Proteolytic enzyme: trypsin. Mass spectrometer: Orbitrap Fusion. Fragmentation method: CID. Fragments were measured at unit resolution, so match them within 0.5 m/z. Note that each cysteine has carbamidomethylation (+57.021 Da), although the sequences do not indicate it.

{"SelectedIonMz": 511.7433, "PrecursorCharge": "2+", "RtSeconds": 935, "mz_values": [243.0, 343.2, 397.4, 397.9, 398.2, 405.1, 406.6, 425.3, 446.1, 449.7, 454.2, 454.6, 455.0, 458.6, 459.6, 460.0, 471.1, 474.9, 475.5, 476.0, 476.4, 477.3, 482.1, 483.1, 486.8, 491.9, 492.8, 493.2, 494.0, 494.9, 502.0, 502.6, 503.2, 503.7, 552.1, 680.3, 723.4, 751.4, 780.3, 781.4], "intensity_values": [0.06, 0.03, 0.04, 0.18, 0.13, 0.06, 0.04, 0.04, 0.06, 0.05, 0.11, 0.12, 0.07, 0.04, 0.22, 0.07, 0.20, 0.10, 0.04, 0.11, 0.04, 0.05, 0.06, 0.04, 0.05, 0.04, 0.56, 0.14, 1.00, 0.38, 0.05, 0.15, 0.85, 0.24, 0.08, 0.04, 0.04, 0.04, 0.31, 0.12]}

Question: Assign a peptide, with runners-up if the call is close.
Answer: {"NQGHDQAPR": "99%"}

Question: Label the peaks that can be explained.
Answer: b2 = 243.0, y3 = 343.2, y4-NH3 = 454.2, y8++ = 454.6, y4 = 471.1, precursor-H2O++ = 502.6, b5 = 552.1, b6 = 680.3, b7 = 751.4, y7 = 780.3, y7 isotope = 781.4

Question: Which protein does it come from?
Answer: Calmodulin-like protein 12 (CML12, P25071), residues 76 to 84 (shared; other genes: 3).

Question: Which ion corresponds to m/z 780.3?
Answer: The ion observed at m/z 780.3 is y7. It represents the last 7 residues (GHDQAPR), charge 1+.

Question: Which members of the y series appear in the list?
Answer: y3, y4, y7 and y8.

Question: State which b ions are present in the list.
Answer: b2, b5, b6 and b7.